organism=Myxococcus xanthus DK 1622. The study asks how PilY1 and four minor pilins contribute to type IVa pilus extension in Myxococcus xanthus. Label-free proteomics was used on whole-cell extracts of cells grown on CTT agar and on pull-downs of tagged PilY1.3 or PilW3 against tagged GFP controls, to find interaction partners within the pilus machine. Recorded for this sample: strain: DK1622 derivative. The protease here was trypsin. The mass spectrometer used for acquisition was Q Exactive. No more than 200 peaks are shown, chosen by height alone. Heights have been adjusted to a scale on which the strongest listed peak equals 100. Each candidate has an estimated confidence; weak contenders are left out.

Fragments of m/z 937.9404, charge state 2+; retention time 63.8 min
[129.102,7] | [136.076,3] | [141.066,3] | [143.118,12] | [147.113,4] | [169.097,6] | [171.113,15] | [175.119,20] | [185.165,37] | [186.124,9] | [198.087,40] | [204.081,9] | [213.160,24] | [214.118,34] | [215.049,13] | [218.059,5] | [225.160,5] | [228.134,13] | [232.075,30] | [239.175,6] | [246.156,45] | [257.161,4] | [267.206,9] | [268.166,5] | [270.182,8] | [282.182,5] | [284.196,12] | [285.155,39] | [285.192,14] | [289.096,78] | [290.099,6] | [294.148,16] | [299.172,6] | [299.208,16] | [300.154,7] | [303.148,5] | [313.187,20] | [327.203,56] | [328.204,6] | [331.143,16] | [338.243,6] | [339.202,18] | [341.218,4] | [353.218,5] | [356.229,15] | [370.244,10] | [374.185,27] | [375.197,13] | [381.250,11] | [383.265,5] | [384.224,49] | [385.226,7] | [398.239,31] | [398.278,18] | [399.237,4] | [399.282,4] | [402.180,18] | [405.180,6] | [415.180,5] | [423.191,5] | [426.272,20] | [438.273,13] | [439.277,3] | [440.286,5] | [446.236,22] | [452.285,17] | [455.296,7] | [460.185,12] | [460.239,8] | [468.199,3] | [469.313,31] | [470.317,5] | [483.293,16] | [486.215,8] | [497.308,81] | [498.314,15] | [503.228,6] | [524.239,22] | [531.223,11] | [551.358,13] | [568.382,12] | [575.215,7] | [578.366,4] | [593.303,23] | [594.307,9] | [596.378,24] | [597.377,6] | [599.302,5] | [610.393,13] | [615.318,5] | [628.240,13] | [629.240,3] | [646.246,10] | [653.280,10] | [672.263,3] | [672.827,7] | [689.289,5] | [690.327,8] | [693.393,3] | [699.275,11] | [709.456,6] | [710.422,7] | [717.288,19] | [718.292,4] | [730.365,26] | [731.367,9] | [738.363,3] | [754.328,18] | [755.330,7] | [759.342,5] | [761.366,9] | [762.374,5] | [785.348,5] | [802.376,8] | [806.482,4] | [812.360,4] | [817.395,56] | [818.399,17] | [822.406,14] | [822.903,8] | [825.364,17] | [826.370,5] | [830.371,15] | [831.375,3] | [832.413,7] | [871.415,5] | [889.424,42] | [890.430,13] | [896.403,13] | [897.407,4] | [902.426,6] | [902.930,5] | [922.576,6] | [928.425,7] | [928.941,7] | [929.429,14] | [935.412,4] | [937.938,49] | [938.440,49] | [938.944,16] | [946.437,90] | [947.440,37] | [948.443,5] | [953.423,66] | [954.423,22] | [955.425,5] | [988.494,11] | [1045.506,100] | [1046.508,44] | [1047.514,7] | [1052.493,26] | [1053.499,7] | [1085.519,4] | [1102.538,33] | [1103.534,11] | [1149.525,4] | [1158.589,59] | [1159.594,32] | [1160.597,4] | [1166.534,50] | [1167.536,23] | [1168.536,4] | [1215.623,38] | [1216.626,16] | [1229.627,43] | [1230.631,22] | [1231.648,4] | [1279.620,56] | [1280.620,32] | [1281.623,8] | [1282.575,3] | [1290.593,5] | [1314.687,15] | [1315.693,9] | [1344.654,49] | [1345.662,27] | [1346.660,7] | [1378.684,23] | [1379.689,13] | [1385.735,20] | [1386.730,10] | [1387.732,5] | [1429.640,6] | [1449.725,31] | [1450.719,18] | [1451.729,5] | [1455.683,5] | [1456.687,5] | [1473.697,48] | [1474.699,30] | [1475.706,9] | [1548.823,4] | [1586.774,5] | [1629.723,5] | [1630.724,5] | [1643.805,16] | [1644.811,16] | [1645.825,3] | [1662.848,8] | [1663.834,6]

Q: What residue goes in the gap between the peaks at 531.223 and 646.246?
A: Measured gap 115.023 versus residue mass 115.027: a match to aspartate (D).

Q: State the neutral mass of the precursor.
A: By the relation M = (m/z − 1.00728) × 2, M is 1873.866 Da.

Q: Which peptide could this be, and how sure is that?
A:
1) AC(+57.02)GLEDALVESHFAEAR (almost certain)

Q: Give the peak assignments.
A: 175.119 = y1; 204.081 = a2; 232.075 = b2; 246.156 = y2; 284.196 = internal ALV; 289.096 = b3; 290.099 = b3 M+1; 300.154 = internal GLE; 331.143 = internal C(+57.02)GL; 374.185 = a4; 375.197 = y3; 402.180 = b4; 415.180 = internal GLED; 446.236 = y4; 460.185 = internal C(+57.02)GLE; 503.228 = a5; 531.223 = b5; 593.303 = y5; 594.307 = y5 M+1; 615.318 = y11^2; 628.240 = b6-H2O; 629.240 = b6-H2O M+1; 646.246 = b6; 672.827 = y12^2; 689.289 = a7; 699.275 = b7-H2O; 717.288 = b7; 718.292 = b7 M+1; 730.365 = y6; 731.367 = y6 M+1; 802.376 = a8; 812.360 = b8-H2O; 817.395 = y7; 818.399 = y7 M+1; 822.406 = y15^2; 822.903 = y15^2 M+1; 830.371 = b8; 831.375 = b8 M+1; 902.426 = y16^2; 902.930 = y16^2 M+1; 928.425 = y8-H2O; 928.941 = precursor-H2O^2; 937.938 = precursor^2; 938.440 = precursor^2 M+1; 938.944 = precursor^2 M+2; 946.437 = y8; 947.440 = y8 M+1; 948.443 = y8 M+2; 1045.506 = y9; 1046.508 = y9 M+1; 1047.514 = y9 M+2; 1158.589 = y10; 1159.594 = y10 M+1; 1160.597 = y10 M+2; 1229.627 = y11; 1230.631 = y11 M+1; 1282.575 = b12; 1344.654 = y12; 1345.662 = y12 M+1; 1346.660 = y12 M+2; 1429.640 = b13; 1455.683 = y13-H2O; 1456.687 = y13-H2O M+1; 1473.697 = y13; 1474.699 = y13 M+1; 1475.706 = y13 M+2; 1586.774 = y14; 1629.723 = b15; 1630.724 = b15 M+1; 1643.805 = y15; 1644.811 = y15 M+1; 1645.825 = y15 M+2
Probable second peptide in the scan: LVGGVAVINVGAATETEM(+15.99)K/2 at m/z 938.00, with 147.113 = y1; 213.160 = b2; 270.182 = b3; 294.148 = y2; 327.203 = b4; 423.191 = y3; 426.272 = b5; 497.308 = b6; 524.239 = y4; 596.378 = b7; 653.280 = y5; 709.456 = b8; 754.328 = y6; 825.364 = y7; 896.403 = y8; 922.576 = b10; 953.423 = y9; 1052.493 = y10; 1166.534 = y11; 1279.620 = y12; 1378.684 = y13; 1449.725 = y14